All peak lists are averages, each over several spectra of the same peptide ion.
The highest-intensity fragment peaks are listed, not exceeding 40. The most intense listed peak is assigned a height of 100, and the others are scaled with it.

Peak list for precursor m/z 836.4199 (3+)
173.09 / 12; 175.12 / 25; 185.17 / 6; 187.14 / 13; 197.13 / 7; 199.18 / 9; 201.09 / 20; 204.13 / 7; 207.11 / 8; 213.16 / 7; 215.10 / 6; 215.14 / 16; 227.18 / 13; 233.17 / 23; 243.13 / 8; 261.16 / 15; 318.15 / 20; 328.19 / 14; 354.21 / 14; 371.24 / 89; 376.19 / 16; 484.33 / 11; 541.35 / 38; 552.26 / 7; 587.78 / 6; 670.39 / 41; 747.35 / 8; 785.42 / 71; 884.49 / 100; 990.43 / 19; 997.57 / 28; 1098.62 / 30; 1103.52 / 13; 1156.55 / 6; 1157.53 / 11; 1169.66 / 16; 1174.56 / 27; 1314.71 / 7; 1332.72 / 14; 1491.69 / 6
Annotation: 175.12 -> y1 +R, 371.24 -> y3 +PV, 484.33 -> y4 +I, 541.35 -> y5 +G, 670.39 -> y6 +E, 785.42 -> y7 +D, 884.49 -> y8 +V, 997.57 -> y9 +L, 1098.62 -> y10 +T, 1169.66 -> y11 +A, 1332.72 -> y12 +Y, 261.16 -> b2 +LF, 376.19 -> b3 +D, 747.35 -> b7, 354.21 -> y3-NH3, 1314.71 -> y12-H2O, 1157.53 -> b11-H2O, 233.17 -> a2, 173.09 -> internal AT, 185.17 -> internal LV-CO, 187.14 -> internal TL-CO, 197.13 -> internal PV, 201.09 -> internal AE, 213.16 -> internal LV, 215.10 -> internal VD, 215.14 -> internal TL, 328.19 -> internal LVD
Interpretation: LFDWGGAEN(+0.98)LAYATLVDEGIPVR, probability 99%
Modifications: deamidation on N9
Explained intensity: 81%
Bonds covered: 14 of 22
Taxon: Escherichia coli

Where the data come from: This sample is of Escherichia coli origin. MS/MS fragmentation: HCD.